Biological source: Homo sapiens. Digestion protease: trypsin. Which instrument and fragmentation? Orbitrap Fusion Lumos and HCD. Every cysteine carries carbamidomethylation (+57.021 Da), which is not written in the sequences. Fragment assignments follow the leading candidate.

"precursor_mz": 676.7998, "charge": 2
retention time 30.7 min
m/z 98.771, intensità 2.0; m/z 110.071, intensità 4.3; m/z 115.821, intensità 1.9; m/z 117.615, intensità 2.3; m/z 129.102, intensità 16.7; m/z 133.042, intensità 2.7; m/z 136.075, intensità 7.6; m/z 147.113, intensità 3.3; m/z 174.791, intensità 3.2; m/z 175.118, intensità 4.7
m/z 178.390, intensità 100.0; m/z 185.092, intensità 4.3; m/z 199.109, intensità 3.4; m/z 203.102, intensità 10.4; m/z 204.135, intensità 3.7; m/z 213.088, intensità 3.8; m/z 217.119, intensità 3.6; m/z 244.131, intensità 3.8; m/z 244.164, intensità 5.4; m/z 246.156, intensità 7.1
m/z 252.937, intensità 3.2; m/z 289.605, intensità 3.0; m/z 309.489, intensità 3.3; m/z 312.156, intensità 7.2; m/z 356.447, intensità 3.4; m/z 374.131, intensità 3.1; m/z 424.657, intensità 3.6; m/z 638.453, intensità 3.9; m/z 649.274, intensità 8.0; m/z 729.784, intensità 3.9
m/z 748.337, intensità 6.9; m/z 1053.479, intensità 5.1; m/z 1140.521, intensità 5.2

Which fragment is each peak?
649.274 y5, 246.156 y2, 748.337 y6, 1140.521 y10, 1053.479 y9, 175.118 y1, 185.092 a2, 213.088 b2, 133.042 C(cam) immonium

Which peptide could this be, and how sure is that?
DPSGTFVQCDAR 99%

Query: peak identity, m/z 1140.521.
m/z 1140.521 is labelled y10, which refers to the last 10 residues (SGTFVQCDAR), charge 1+.

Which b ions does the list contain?
b2.

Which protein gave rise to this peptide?
Proteasome subunit alpha type-5 (PSMA5, P28066), residues 157 to 168.

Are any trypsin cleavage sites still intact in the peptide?
No missed sites.